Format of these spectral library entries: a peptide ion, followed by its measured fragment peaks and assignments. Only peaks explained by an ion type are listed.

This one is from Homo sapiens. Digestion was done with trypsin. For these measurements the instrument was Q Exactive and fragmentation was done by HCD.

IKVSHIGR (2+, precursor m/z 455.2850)
110.071	3	imm. H
175.119	5	y1
225.098	4	int. SH
225.159	2	b2-NH3
228.171	1	int. KV
232.140	5	y2
241.645	4	y4(2+)
242.186	10	b2
251.150	1	int. HI
276.155	1	y5-H2O(2+)
285.161	5	y5(2+)
306.156	1	int. VSH-H2O
323.243	2	b3-H2O
324.166	5	int. VSH
334.695	6	y6(2+)
338.181	3	int. SHI
341.254	6	b3
345.224	7	y3
389.737	1	y7-H2O(2+)
390.229	6	y7-NH3(2+)
398.742	24	y7(2+)
437.250	3	int. VSHI
465.256	2	y4-NH3
482.282	11	y4
551.304	2	y5-H2O
552.286	2	y5-NH3
565.346	1	b5
569.314	59	y5
650.372	4	y6-H2O
651.355	4	y6-NH3
668.381	100	y6
796.477	12	y7
Match confidence: confident

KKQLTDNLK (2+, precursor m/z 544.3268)
101.071	3	imm. Q
101.108	4	a1
129.102	100	y1-H2O
130.086	16	y1-NH3
147.112	22	y1
240.170	4	b2-NH3
242.186	3	y2-H2O
257.197	9	b2
260.197	7	y2
331.123	2	int. TDN
367.244	2	b3-H2O
368.227	3	b3-NH3
374.239	12	y3
385.256	4	b3
444.208	3	int. LTDN
462.760	2	b8-NH3(2+)
480.278	9	y8(2+)
489.266	5	y4
498.338	3	b4
535.322	4	precursor-H2O(2+)
535.813	11	precursor-NH3(2+)
590.313	14	y5
703.397	17	y6
714.414	4	b6
811.428	2	b7-NH3
813.444	11	y7-H2O
814.428	24	y7-NH3
828.454	8	b7
831.454	30	y7
913.542	2	a8
924.509	4	b8-NH3
941.539	9	b8
959.550	22	y8
Match confidence: confident

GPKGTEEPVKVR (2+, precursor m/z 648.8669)
127.086	37	a2
155.081	26	b2
175.119	12	y1
226.155	13	int. PK
265.166	8	b3-H2O
266.150	1	b3-NH3
274.187	4	y2
283.176	16	b3
322.186	3	b4-H2O
340.197	10	b4
402.281	3	y3
423.232	1	b5-H2O
441.244	6	b5
507.781	3	y9(2+)
552.273	1	b6-H2O
562.825	5	y10-H2O(2+)
563.319	3	y10-NH3(2+)
570.287	5	b6
571.829	20	y10(2+)
598.402	33	y5
611.350	1	y11-H2O(2+)
620.356	12	y11(2+)
639.859	33	precursor-H2O(2+)
681.316	2	b7-H2O
699.328	10	b7
727.444	16	y6
856.486	23	y7
895.448	1	b9
957.533	23	y8
996.544	9	y9-H2O
997.534	4	y9-NH3
1014.555	100	y9
1023.547	2	b10
1104.601	1	b11-H2O
1122.606	5	b11
1124.640	4	y10-H2O
1142.648	24	y10
Match confidence: confident

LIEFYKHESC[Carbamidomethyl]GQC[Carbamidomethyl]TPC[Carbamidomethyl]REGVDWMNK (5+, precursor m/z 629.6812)
104.053	4	imm. M
129.102	25	y1-H2O
130.086	6	y1-NH3
133.043	16	imm. C(cam)
136.075	3	imm. Y
147.112	9	y1
157.097	3	int. GV
159.091	13	imm. W
199.180	71	a2
227.175	25	b2
243.133	4	int. IE
244.128	8	y2-NH3
249.123	6	int. EF-CO
261.155	21	y2
277.117	3	int. EF
302.112	4	int. DW
356.217	7	b3
392.194	10	y3
464.543	10	y11(3+)
498.232	4	b12(3+)
565.777	12	b9-NH3(2+)
578.280	15	y4
647.784	6	y10(2+)
666.355	4	b5
682.820	3	b11(2+)
683.321	3	b11(2+) 13C
687.315	5	y11-H2O(2+)
687.802	10	y11-NH3(2+)
693.299	9	y5
696.311	100	y11(2+)
699.318	4	int. PC[Carbamidomethyl]REGV
738.332	3	b12-NH3(2+)
746.842	22	b12(2+)
826.853	11	b13(2+)
990.411	3	y16-H2O(2+)
Match confidence: confident

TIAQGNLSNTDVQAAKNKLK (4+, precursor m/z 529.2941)
101.071	19	imm. Q
129.102	44	y1-H2O
130.086	8	y1-NH3
147.112	15	y1
172.071	7	int. GN
187.144	100	a2
197.128	8	b2-H2O
200.103	15	int. AQ
201.122	4	int. LS
202.082	6	int. SN
215.139	32	b2
216.098	8	int. NT
217.081	6	int. TD
257.123	4	int. AQG
260.196	7	y2
286.175	4	b3
300.129	4	int. QGN
331.123	5	int. NTD
371.169	8	int. AQGN
418.155	4	int. SNTD
442.272	5	y8-NH3(2+)
500.319	11	y9(2+)
502.334	8	y4
557.831	10	y10(2+)
567.290	7	b6-H2O
568.271	6	b6-NH3
599.352	5	y11-H2O(2+)
608.353	22	y11(2+)
630.429	8	y5
656.370	6	y12-H2O(2+)
656.866	14	y12-NH3(2+)
665.375	27	y12(2+)
699.888	9	y13-H2O(2+)
700.383	13	y13-NH3(2+)
701.465	10	y6
708.892	30	y13(2+)
756.926	4	y14-NH3(2+)
765.432	4	y14(2+)
772.502	21	y7
842.456	6	y16-NH3(2+)
850.962	8	y16(2+)
883.532	8	y8-NH3
900.559	17	y8
999.629	9	y9
1114.654	6	y10
Match confidence: confident

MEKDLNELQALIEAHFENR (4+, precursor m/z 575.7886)
101.071	18	imm. Q
102.055	21	imm. E
104.053	32	imm. M
110.071	11	imm. H
120.081	4	imm. F
157.133	14	int. AL-CO
172.108	9	int. QA-CO
175.119	10	y1
185.128	14	int. AL
199.180	15	int. LI-CO
200.103	16	int. QA
209.103	5	int. AH
215.138	8	int. EL-CO
225.123	6	int. EL-H2O
227.175	6	int. LI
228.134	6	int. LN
233.095	16	a2
242.150	11	int. LQ
243.134	14	int. EL
244.093	8	b4-NH3(2+)
261.090	16	b2
289.162	30	y2
296.160	8	int. IEA-H2O
298.212	4	int. ALI
313.187	24	int. LQA
314.171	5	int. IEA
351.669	22	y5(2+)
357.175	5	int. LNE
357.658	4	b6-NH3(2+)
387.187	21	y6(2+)
418.204	17	y3
422.182	5	b7-NH3(2+)
427.255	5	int. ALIE
430.695	15	b7(2+)
442.703	17	y7-H2O(2+)
451.709	32	y7(2+)
472.204	5	int. DLNE
504.211	8	b4
508.251	45	y8(2+)
564.792	33	y9(2+)
565.267	45	y4
589.302	4	a5
600.309	60	y10(2+)
617.294	12	b5
655.335	36	y11-H2O(2+)
655.828	69	y11-NH3(2+)
664.338	20	y11(2+)
702.331	58	y5
714.314	4	b6-NH3
720.879	4	y12(2+)
731.336	16	b6
773.367	65	y6
842.365	4	b7-H2O
843.357	16	b7-NH3
860.380	52	b7
884.394	8	y7-H2O
902.409	100	y7
973.461	12	b8
1015.492	54	y8
1128.577	24	y9
1199.615	10	y10
Match confidence: confident